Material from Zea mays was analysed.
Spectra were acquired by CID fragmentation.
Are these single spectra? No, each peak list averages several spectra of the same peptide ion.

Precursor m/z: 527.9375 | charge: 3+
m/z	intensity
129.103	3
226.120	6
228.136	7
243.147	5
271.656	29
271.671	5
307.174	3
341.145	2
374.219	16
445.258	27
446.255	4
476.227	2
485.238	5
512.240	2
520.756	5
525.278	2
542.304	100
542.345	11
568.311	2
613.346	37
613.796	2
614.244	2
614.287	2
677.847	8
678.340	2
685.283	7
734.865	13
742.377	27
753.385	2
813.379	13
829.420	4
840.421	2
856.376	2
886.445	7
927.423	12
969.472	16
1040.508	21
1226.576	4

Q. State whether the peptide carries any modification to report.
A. No modification to report.

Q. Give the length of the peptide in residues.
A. It has 15 residues.

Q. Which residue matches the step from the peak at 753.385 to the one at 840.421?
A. With a residue mass of 87.032, serine (S) matches the gap of 87.036.

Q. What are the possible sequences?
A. INKPDQGSEAPAAQR
Assignment confidence: secure, 99%

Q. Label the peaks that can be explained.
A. 228.136 b2, 243.147 internal-NK, 271.656 y5++, 307.174 y6++, 341.145 internal-PDQ, 374.219 y3, 445.258 y4, 446.255 y4 isotope, 476.227 b9-H2O++, 485.238 b9++, 512.240 b10-NH3++, 520.756 b10++, 525.278 y5-NH3, 542.304 y5, 568.311 b5, 613.346 y6, 613.796 y12++, 614.244 internal-PDQGSE, 614.287 y12++ isotope, 677.847 y13++, 678.340 y13++ isotope, 734.865 y14++, 742.377 y7, 753.385 b7, 829.420 y8, 840.421 b8, 886.445 y9, 969.472 b9, 1040.508 b10, 1226.576 y12